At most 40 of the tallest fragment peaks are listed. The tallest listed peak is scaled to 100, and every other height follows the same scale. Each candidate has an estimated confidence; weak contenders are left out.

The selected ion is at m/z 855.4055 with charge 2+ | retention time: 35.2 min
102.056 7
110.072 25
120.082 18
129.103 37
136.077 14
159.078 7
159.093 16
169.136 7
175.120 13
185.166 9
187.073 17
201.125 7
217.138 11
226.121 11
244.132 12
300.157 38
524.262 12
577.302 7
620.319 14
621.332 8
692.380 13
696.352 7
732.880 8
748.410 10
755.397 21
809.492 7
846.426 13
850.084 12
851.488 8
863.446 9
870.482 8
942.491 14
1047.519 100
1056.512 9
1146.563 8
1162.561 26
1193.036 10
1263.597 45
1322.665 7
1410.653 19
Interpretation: DALFTDPEEAAEFVR
Match confidence: 99%
Modifications: none
Calculated mass: 1708.7944 Da
Error: +1.2 ppm
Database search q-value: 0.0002
Protein: D-tagatose-1,6-bisphosphate aldolase subunit GatY (DEACI_0378, A0A8S0WVP0)
Position in protein: 151-165
Species: Acididesulfobacillus acetoxydans
Residues whose order the peaks leave open: D1-A2, P7-E9, A11-V14
Matched peaks: [(102.056, "Imm-E"), (120.082, "Imm-F"), (159.078, "a2"), (175.120, "y1"), (187.073, "b2"), (300.157, "b3"), (524.262, "y9^2+"), (621.332, "y5"), (692.380, "y6"), (1047.519, "y9"), (1162.561, "y10"), (1263.597, "y11"), (1410.653, "y12")]

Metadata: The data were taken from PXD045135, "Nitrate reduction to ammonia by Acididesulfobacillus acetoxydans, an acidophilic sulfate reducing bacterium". The biological source of the sample is Acididesulfobacillus acetoxydans. The peptides result from digestion with trypsin. MS instrument: Orbitrap Exploris 480 | fragmentation: HCD.